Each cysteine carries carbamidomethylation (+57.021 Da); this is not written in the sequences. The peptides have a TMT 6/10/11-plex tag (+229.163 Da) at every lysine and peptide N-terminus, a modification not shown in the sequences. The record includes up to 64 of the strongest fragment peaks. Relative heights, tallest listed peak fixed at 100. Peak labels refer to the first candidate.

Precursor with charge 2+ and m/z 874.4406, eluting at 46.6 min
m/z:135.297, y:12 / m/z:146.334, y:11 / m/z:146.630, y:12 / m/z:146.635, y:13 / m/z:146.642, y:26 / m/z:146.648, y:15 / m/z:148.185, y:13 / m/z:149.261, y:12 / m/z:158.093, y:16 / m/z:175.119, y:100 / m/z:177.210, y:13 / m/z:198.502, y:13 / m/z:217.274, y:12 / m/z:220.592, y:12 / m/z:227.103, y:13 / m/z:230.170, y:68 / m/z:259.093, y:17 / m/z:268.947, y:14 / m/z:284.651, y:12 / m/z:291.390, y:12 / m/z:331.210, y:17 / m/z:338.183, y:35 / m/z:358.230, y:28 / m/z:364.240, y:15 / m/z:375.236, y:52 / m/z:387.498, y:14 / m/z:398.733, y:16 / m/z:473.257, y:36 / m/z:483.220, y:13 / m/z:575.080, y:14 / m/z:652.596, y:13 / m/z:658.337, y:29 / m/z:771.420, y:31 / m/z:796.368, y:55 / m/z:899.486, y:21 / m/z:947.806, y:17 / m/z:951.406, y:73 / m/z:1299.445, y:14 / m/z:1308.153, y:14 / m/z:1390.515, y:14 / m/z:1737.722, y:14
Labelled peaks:
175.12 y1
230.17 tag ion
375.24 y3
473.26 b2
771.42 b5
658.34 b4
358.23 b1
899.49 b6
158.09 y1-NH3
Peptide call: QDQGLQEETDTVR (99%)
Modified residues: only the fixed ones | Calculated monoisotopic mass: 1746.8587 Da | Share of listed intensity explained: 40% | Cleavages seen: 7 of 12 | Source protein: Testis-specific Y-encoded-like protein 4 (Tspyl4, Q8VD63) | Residues: 29-41 | Measured neutral mass: 1746.867 Da | Residues the ladder does not order: Q3-G4, E7-D10, T11-V12

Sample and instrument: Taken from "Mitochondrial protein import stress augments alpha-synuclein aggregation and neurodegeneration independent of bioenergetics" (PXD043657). Organism of origin: Mus musculus. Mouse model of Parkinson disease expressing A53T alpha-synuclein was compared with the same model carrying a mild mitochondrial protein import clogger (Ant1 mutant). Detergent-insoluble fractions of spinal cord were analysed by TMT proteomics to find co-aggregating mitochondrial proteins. Triton X-100 insoluble spinal cord fraction, EasyPep trypsin/Lys-C digestion, TMT labelling, pooled, high-pH reversed-phase fractionation into 8 fractions, 135 min nanoLC gradient, Orbitrap Fusion Lumos, MS2 at 50k resolution. Recorded for this sample: material: spinal cord, Triton X-100 insoluble fraction; extract: 0.5% Triton X-100 insoluble fraction. The protease here was trypsin. Run on Orbitrap Fusion Lumos.